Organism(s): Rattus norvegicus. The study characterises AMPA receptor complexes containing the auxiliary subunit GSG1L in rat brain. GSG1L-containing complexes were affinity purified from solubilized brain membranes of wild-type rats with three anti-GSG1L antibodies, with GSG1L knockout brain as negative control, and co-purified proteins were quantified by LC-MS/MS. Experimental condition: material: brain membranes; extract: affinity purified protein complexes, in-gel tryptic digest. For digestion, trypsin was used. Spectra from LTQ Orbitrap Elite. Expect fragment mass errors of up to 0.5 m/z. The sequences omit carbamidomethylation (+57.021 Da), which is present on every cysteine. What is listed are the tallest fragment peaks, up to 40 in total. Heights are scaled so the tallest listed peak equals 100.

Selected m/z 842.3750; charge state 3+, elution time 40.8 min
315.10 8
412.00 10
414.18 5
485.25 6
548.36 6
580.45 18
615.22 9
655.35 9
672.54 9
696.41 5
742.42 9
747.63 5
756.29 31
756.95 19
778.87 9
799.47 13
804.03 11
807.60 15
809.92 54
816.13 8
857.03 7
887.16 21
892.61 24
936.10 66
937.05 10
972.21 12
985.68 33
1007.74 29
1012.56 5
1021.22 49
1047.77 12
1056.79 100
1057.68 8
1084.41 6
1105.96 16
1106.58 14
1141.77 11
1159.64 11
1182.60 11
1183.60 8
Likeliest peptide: DGAAVAAVSADRDS[Phospho]PPCSGLNATSR
Assignment confidence: 90%
Other contenders: none
PTMs: phosphorylation on S14; Elemental formula: C97H162N33O42PS; Calculated monoisotopic mass: 2524.1013 Da; Precursor error: +0.7 ppm; Matched intensity: 73%; Bonds covered: 12 of 24; Measured neutral mass: 2524.103 Da; Order not shown by the fragments: D1-A3, D13-S14, P15-L20, N21-R25
Interpreted peaks:
* 548.36 = y5
* 1159.64 = y11
* 580.45 = y11²⁺
* 799.47 = y14²⁺ +RDS[Phospho]
* 857.03 = y15²⁺ +D
* 892.61 = y16²⁺ +A
* 936.10 = y17²⁺ +S
* 985.68 = y18²⁺ +V
* 1021.22 = y19²⁺ +A
* 1056.79 = y20²⁺ +A
* 1105.96 = y21²⁺ +V
* 1141.77 = y22²⁺ +A
* 315.10 = b4
* 414.18 = b5 +V
* 485.25 = b6 +A
* 655.35 = b8 +AV
* 742.42 = b9 +S
* 1084.41 = b12 +ADR
* 672.54 = y13-H3PO4²⁺
* 887.16 = y17-H3PO4²⁺
* 972.21 = y19-H3PO4²⁺
* 1007.74 = y20-H3PO4²⁺
* 809.92 = p-H3PO4³⁺